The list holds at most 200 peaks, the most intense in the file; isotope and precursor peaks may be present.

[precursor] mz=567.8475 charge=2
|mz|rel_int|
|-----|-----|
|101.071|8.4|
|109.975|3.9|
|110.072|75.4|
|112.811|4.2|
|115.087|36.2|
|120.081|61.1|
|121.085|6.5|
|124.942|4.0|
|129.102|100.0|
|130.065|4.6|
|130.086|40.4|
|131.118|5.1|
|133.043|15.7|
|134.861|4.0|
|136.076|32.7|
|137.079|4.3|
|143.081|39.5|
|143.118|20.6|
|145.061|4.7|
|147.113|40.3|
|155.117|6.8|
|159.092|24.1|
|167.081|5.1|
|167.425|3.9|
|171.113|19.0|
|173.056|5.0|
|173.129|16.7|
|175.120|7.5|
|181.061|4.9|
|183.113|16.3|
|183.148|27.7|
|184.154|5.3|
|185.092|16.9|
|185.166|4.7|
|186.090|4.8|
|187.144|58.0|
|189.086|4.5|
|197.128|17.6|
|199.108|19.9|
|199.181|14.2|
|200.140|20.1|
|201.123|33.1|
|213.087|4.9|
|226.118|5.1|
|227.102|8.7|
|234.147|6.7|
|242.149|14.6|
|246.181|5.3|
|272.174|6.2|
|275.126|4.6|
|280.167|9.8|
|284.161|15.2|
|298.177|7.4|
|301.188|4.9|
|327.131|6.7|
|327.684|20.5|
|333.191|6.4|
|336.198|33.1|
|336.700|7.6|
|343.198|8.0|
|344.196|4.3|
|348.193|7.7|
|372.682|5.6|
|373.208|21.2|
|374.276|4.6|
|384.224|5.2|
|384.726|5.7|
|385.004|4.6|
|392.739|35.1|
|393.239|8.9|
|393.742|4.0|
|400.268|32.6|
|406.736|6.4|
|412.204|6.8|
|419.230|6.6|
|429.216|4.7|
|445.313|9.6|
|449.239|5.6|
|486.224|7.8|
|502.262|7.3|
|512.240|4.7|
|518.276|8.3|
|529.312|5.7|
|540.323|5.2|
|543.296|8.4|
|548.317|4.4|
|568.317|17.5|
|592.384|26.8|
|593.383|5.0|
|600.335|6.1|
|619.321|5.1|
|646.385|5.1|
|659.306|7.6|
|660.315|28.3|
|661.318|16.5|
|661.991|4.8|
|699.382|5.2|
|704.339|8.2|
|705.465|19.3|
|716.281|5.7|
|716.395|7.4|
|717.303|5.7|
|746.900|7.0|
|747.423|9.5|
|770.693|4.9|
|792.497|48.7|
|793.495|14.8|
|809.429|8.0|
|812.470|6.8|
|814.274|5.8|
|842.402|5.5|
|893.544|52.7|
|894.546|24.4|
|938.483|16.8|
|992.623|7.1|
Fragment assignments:
147.113  y1 +K
246.181  y2 +V
374.276  y3 +K
445.313  y4 +A
592.384  y5 +F
705.465  y6 +L
792.497  y7 +S
893.544  y8 +T
143.081  b2 +AA
242.149  b3 +V
343.198  b4 +T
129.102  y1-H2O
130.086  y1-NH3
115.087  a2
348.193  internal-SLF
419.230  internal-SLFA
449.239  internal-TSLF
120.081  imm F
121.085  imm F 13C
593.383  y5 13C
793.495  y7 13C
894.546  y8 13C
Ranked matches:
#1 AAVTSLFAKVK, probability 99%
Modifications: none
Chemical formula: C53H91N13O14
Precursor mass error: -0.4 ppm
Cleavages seen: 9 of 10
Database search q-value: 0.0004
Source protein: Hemoglobin fetal subunit beta (P02081)
Residues: 8-18
Precursor neutral mass: 1133.680 Da
Residues whose order the peaks leave open: none

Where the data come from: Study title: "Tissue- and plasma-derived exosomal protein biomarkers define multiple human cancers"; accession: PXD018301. The study's record names Homo sapiens and Mus musculus. Recorded for this sample: material: exosomes from cell culture supernatant; extract: sequential ultracentrifugation, tryptic digest. Proteolysis was carried out with trypsin. Method used for fragmentation: HCD.